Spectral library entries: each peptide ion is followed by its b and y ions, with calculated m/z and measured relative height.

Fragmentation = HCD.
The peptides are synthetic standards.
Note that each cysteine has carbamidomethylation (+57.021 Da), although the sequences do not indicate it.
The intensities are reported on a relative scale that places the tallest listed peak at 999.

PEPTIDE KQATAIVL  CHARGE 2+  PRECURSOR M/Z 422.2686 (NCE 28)
132.102 423 y1
231.170 235 y2
257.161 16 b2
307.187 7 b6²⁺
328.198 22 b3
344.254 2 y3
356.721 2 b7²⁺
429.246 24 b4
500.283 286 b5
613.367 999 b6
712.435 329 b7

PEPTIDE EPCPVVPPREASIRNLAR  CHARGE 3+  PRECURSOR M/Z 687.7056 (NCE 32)
175.119 382 y1
227.103 76 b2
387.133 157 b3
450.772 526 y8²⁺
690.397 676 y12²⁺
739.931 169 y13²⁺
789.465 118 y14²⁺
837.992 999 y15²⁺
918.007 297 y16²⁺
943.999 112 b17²⁺
1161.572 110 b10

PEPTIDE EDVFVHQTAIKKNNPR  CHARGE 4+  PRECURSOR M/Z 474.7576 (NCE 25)
175.119 1 y1
245.077 27 b2
272.172 6 y2
290.515 1 y7³⁺
314.194 3 y8³⁺
314.680 14 y5²⁺
344.145 5 b3
347.877 2 y9³⁺
378.727 18 y6²⁺
386.215 4 y3
390.563 4 y10³⁺
428.203 3 b7²⁺
435.269 29 y7²⁺
436.249 335 y11³⁺
466.258 30 b12³⁺
469.272 538 y12³⁺
500.258 19 y4
518.295 999 y13³⁺
521.312 37 y9²⁺
551.318 192 y14³⁺
585.341 70 y10²⁺
589.660 56 y15³⁺
628.353 17 y5
653.871 77 y11²⁺
703.405 17 y12²⁺
756.448 4 y6
776.939 7 y13²⁺
1041.616 1 y9

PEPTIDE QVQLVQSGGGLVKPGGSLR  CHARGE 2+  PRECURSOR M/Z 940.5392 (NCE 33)
175.119 233 y1
228.134 262 b2
356.193 416 b3
469.277 353 b4
586.331 999 y6
714.426 255 y7
813.494 94 y8
1040.621 143 y11
1097.643 368 y12
1184.675 647 y13
1294.748 121 b13
1312.733 870 y14
1411.802 454 y15
1524.886 239 y16

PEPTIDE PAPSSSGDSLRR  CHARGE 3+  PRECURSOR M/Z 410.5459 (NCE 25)
169.097 134 b2
175.119 23 y1
266.172 43 y4²⁺
352.196 6 y6²⁺
353.182 3 b4
395.712 6 y7²⁺
439.228 48 y8²⁺
482.744 120 y9²⁺
528.259 3 b11²⁺
531.270 999 y10²⁺
566.789 151 y11²⁺
877.449 3 y8
964.481 2 y9

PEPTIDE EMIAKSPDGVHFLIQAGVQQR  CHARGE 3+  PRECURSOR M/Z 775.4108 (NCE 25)
175.119 206 y1
261.090 627 b2
303.178 94 y2
374.174 404 b3
431.236 164 y3
445.212 210 b4
530.305 76 y4
573.307 82 b5
583.287 892 b11²⁺
587.326 600 y5
648.862 353 y11²⁺
656.821 660 b12²⁺
658.363 627 y6
660.339 145 b6
713.363 848 b13²⁺
726.907 484 y13²⁺
769.905 507 b14²⁺
786.422 999 y7
832.947 483 y15²⁺
833.935 372 b15²⁺
869.453 337 b16²⁺
872.418 195 b8
876.463 818 y16²⁺
899.506 701 y8
940.510 331 y17²⁺
976.029 639 y18²⁺
1012.590 435 y9
1028.508 195 b10
1032.571 216 y19²⁺
1159.658 350 y10
1165.567 104 b11

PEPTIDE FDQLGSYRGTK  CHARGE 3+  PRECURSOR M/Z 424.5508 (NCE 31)
147.113 318 y1
248.160 52 y2
263.103 254 b2
305.182 62 y3
356.193 115 y6²⁺
384.704 634 y7²⁺
391.161 109 b3
441.246 539 y8²⁺
461.283 95 y4
505.275 221 y9²⁺
562.788 583 y10²⁺
624.346 142 y5
711.378 189 y6
768.400 999 y7
881.484 375 y8

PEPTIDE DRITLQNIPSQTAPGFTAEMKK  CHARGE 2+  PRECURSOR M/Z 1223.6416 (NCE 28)
147.113 32 y1
272.135 59 b2
275.208 192 y2
406.248 317 y3
535.291 100 y4
599.351 47 b5
606.328 119 y5
707.376 138 y6
727.410 71 b6
841.453 81 b7
954.537 999 b8
1008.518 684 y9
1021.021 90 b19²⁺
1079.555 128 y10
1150.589 108 b21²⁺
1166.128 876 y21²⁺
1180.603 68 y11
1266.680 67 b11
1367.728 80 b12
1438.765 278 b13
1492.746 137 y14

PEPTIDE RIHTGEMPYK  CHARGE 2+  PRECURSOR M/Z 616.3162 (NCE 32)
147.113 393 y1
270.192 28 b2
283.164 34 b5²⁺
310.176 189 y2
347.685 271 b6²⁺
407.229 658 y3
413.205 374 b7²⁺
461.732 163 b8²⁺
481.724 33 y8²⁺
538.266 177 y9²⁺
538.269 177 y4
543.263 76 b9²⁺
694.363 596 b6
724.333 28 y6
825.404 999 b7
922.456 37 b8
1075.524 43 y9
1085.520 215 b9